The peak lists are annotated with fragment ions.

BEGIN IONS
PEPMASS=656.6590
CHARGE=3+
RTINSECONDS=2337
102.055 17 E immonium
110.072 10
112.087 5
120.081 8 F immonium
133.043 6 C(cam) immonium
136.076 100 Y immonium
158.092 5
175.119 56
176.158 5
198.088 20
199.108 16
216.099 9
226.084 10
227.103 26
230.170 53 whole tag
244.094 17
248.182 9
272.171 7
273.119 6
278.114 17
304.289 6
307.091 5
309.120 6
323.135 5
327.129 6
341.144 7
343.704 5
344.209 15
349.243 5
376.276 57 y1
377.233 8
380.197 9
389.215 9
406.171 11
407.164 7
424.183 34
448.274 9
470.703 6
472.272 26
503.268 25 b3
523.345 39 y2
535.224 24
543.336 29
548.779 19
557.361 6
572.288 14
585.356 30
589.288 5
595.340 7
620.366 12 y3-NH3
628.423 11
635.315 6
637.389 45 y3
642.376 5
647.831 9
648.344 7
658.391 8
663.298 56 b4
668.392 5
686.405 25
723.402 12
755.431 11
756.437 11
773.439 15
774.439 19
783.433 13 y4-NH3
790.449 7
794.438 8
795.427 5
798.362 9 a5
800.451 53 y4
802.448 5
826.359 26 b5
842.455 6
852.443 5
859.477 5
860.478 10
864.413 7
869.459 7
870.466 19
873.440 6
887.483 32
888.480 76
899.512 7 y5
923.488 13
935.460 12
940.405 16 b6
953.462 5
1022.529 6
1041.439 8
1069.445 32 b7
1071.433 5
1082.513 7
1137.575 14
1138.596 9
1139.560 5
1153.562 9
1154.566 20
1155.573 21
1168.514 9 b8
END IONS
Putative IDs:
* [TMT6plex]-SADC[Carbamidomethyl]YNEVYNFK[TMT6plex] - 0.99
Mods: a TMT 6/10/11-plex tag on the N-terminus, carbamidomethylation on C4 and a TMT 6/10/11-plex tag on K12; Calculated mass: 1966.9501 Da; Share of listed intensity explained: 37%; Bonds covered: 9 of 11; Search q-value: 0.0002; Order not fixed by the main ion series: S1-D3

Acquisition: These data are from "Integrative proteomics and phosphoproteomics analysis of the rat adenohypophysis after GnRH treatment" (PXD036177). Biological source: Rattus norvegicus. Sample details: material: adenohypophysis; multiplexed conditions: negative control and GnRH (gonadorelin) treated. The proteins had been digested by trypsin. Fragmentation was carried out by HCD, with Q Exactive HF as the instrument.